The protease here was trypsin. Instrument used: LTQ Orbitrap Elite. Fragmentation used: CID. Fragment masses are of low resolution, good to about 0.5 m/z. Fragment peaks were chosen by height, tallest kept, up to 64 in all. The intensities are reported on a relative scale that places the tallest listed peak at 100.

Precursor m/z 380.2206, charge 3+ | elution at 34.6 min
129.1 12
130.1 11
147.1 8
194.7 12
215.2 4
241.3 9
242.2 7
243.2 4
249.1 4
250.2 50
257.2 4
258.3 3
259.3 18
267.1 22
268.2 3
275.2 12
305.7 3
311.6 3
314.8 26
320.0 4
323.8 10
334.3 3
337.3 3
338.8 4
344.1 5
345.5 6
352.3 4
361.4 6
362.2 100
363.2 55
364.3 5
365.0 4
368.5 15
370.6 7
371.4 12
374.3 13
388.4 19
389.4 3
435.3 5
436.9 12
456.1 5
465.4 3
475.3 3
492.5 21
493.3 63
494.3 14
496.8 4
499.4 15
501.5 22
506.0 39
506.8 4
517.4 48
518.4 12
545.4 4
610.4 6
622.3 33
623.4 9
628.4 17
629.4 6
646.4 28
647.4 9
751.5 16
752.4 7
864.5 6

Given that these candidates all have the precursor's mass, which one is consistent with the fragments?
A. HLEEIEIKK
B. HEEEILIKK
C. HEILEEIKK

HEILEEIKK, labeled C. Match counts for b and y ions: 12 for A, 11 for B and 17 for C.

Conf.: 99%
Fragment ions:
129.1  y1-H2O
147.1  y1
194.7  y3++
249.1  b2-H2O
250.2  y4-H2O++
257.2  y2-H2O
259.3  y4++
267.1  b2
275.2  y2
314.8  y5-H2O++
323.8  y5++
362.2  b3-H2O
371.4  y6-H2O++ or y3-NH3
374.3  prec-H2O+++
388.4  y3
389.4  y3 13C
436.9  y7++
475.3  b4-H2O
492.5  y8-H2O++
493.3  b4
494.3  b4 13C
496.8  b8++
499.4  y4-H2O
501.5  y8++
517.4  y4
518.4  y4 13C
622.3  b5
623.4  b5 13C
628.4  y5-H2O
646.4  y5
647.4  y5 13C
751.5  b6
752.4  b6 13C
864.5  b7